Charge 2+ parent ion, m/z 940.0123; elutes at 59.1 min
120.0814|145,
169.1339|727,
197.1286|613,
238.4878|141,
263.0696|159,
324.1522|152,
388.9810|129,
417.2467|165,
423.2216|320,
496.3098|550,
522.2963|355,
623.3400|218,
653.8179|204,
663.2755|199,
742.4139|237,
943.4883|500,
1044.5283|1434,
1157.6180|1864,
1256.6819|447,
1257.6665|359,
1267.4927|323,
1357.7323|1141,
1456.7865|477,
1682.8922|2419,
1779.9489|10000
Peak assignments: 417.25 [y3] | 742.41 [y6] | 943.49 [y8] | 1044.53 [y9] | 1157.62 [y10] | 1256.68 [y11] | 1357.73 [y12] | 1456.79 [y13] | 1682.89 [y15] | 1779.95 [y16] | 197.13 [b2] | 423.22 [b4] | 522.30 [b5] | 623.34 [b6] | 169.13 [a2]
Interpretation: VPPEVTVLTNSPVELRE
Certainty: 0.99
Theoretical neutral mass: 1878.0098 Da
Precursor mass error: +0.1 ppm
Share of listed intensity explained: 90%
Source protein: HLA class II histocompatibility antigen, DR alpha chain (HLA-DRA, P01903)

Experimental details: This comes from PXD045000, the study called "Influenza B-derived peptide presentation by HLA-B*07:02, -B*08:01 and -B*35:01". This one is from Homo sapiens. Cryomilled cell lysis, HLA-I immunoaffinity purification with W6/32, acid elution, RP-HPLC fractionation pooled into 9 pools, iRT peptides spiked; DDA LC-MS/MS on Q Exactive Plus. Experimental condition: strain: C1R.B*07:02; material: B-lymphoblastoid cells; genotype: transfected with HLA-B*07:02; treatment: uninfected; extract: HLA class I peptides immunopurified with W6/32 antibody; fraction: pool 4. Take into account that no protease digestion was applied to these peptides.